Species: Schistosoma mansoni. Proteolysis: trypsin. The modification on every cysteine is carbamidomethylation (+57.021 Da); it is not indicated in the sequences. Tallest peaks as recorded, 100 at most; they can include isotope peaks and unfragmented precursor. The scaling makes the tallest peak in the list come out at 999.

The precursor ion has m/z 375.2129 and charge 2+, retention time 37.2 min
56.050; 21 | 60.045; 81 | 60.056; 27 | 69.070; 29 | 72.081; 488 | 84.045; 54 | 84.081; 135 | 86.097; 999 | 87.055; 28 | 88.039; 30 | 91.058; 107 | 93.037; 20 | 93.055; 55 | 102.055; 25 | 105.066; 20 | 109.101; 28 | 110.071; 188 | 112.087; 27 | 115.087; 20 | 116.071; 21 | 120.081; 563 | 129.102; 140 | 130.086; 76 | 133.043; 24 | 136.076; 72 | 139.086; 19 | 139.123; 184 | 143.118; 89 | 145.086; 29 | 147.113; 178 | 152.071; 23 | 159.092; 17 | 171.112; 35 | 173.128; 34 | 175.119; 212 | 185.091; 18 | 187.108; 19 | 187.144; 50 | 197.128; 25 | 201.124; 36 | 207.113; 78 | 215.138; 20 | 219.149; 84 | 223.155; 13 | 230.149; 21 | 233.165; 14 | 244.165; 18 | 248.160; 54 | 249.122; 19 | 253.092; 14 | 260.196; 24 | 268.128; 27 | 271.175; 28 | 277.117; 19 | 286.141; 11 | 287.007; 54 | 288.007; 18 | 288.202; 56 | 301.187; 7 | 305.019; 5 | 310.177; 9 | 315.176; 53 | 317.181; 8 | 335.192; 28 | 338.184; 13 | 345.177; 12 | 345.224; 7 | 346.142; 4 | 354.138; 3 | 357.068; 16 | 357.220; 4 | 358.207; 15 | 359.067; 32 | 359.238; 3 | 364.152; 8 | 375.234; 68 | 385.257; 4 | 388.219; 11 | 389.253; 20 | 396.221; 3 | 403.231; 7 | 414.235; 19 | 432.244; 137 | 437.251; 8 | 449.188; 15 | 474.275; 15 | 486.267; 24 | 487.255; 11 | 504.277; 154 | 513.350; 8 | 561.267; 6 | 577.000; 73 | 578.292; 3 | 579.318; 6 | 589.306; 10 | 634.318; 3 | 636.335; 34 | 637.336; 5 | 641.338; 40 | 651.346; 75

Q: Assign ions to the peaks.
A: 60.05 imm S; 84.08 imm K-NH3; 86.10 imm L/I; 120.08 imm F; 129.10 y1-H2O; 130.09 y1-NH3; 143.12 a2; 147.11 y1; 171.11 b2; 230.15 y2-H2O; 248.16 y2; 268.13 PST-H2O internal; 286.14 PST internal; 317.18 y3-H2O; 335.19 y3; 414.24 y4-H2O; 432.24 y4; 579.32 y5; 636.34 y6; 637.34 y6 M+1

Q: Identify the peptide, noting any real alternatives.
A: LGFPSTK
Match confidence: 0.99

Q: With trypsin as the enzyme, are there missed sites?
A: No.

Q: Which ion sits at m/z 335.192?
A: m/z 335.192 is due to y3, that is, the last 3 residues (STK), charge 1+.